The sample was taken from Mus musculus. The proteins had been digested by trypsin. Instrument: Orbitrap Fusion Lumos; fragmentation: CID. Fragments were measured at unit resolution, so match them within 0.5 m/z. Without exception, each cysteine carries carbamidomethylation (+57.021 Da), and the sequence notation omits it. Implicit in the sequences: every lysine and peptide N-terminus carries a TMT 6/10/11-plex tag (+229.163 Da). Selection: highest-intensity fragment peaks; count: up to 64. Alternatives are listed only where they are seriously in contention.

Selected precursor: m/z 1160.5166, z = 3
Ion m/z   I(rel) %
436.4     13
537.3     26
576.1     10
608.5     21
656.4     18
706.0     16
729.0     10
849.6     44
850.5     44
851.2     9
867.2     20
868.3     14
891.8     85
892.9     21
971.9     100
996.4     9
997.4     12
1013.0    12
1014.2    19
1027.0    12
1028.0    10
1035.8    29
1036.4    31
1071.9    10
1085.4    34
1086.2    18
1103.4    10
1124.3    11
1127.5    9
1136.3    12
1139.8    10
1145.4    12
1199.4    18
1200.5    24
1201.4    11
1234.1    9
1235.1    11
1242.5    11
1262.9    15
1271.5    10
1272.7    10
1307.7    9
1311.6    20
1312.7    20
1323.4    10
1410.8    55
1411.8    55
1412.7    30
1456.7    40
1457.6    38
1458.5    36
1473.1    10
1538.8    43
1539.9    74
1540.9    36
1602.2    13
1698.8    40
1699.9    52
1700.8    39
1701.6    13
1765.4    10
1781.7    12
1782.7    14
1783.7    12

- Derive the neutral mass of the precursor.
  3478.528 Da [(m/z − 1.00728) × 3].

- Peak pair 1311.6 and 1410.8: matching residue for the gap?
  The observed gap, 99.2, agrees with the residue mass of valine (V), 99.1.

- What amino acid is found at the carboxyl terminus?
  Arginine, R.

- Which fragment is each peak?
  436.4 (y3), 537.3 (y4), 608.5 (y5), 729.0 (y13^2), 849.6 (b5), 867.2 (y7), 891.8 (y16^2), 971.9 (y17^2), 996.4 (b6 or y8-H2O), 997.4 (y8-NH3), 1014.2 (y8), 1035.8 (y18^2), 1085.4 (y9), 1199.4 (y10), 1242.5 (y22^2), 1311.6 (b9), 1312.7 (b9 M+1), 1410.8 (b10), 1411.8 (b10 M+1), 1456.7 (y13), 1457.6 (y13 M+1), 1538.8 (b11), 1698.8 (b12), 1699.9 (b12 M+1), 1781.7 (y16), 1782.7 (y16 M+1)

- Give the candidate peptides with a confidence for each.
  QFASWFDEAVQCPDIGEANAM[Oxidation]CVATCTR
Confidence in the match: firm, 99%

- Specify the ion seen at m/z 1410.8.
  The peak at m/z 1410.8 is b10: the first 10 residues (QFASWFDEAV), charge 1+.

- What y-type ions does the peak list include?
  y3, y4, y5, y7, y8, y9, y10, y13, y16, y17, y18 and y22.

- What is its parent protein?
  Pyridoxine-5'-phosphate oxidase (Pnpo, Q91XF0), residues 61 to 88.

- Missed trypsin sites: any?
  No site was missed.